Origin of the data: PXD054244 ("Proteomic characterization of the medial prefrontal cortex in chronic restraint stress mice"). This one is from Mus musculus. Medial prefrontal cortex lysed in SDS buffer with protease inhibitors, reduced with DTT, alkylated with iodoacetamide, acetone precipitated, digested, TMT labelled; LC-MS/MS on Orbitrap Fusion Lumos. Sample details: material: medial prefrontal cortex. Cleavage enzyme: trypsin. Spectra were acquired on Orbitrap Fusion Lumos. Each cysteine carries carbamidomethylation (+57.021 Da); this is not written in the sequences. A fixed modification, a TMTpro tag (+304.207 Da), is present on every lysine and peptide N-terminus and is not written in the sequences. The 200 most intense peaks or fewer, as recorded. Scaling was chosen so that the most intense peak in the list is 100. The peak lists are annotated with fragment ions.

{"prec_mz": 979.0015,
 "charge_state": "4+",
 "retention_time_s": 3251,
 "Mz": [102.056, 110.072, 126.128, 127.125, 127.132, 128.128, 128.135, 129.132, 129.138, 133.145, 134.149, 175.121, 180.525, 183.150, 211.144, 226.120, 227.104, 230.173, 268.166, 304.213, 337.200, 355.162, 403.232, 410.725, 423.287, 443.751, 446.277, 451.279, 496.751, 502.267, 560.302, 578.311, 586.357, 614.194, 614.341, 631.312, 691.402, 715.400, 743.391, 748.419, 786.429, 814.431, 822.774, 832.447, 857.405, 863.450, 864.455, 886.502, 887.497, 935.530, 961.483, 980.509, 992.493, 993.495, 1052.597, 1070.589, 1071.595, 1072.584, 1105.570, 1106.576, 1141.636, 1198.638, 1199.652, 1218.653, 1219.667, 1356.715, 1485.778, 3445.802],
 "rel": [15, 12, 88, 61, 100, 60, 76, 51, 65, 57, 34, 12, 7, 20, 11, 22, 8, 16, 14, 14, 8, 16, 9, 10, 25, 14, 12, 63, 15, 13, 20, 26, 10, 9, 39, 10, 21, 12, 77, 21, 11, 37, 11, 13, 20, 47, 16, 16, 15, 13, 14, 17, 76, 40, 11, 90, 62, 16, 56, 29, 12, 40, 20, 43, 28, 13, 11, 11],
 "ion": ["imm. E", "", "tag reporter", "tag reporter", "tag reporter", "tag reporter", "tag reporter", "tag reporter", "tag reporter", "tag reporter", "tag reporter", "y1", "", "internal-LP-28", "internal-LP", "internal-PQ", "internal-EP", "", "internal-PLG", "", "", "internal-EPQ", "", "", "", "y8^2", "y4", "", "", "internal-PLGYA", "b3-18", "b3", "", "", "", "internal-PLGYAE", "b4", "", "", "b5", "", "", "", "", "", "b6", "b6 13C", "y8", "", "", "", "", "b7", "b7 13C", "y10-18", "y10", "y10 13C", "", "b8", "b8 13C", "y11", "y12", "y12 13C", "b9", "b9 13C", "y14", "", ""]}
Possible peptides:
1) EGSLGDELLPLGYAEPEPQEGASAGAPSPTLELASR	0.90
Calculated mass: 3911.9601 Da
Matched intensity: 74%
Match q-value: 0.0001
Source protein: BTB/POZ domain-containing protein KCTD12 (Kctd12, Q6WVG3)
Protein's organism: Mus musculus
Precursor neutral mass: 3911.977 Da
Stretches of unproven order: E1-S3, P10-A22, S23-A24, P27-S28, P29-E32, L33-S35